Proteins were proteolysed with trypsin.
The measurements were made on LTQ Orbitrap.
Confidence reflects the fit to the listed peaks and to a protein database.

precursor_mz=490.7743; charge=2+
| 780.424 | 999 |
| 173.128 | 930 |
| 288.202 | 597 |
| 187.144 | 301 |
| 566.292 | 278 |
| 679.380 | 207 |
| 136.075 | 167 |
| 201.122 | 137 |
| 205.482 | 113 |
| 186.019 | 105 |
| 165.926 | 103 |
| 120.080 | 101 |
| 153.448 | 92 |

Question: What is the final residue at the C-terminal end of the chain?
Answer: Residue: arginine (R).

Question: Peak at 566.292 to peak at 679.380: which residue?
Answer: Subtraction gives 113.088, which matches the residue mass of leucine or isoleucine (L/I) (113.084).

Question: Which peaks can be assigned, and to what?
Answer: y2 +LR 288.202, y4 +YD 566.292, y5 +I 679.380, y6 +T 780.424, b2 +SI 201.122, a2 173.128, immonium Y 136.075

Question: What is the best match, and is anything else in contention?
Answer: SITIYDLR
Confidence in the match: secure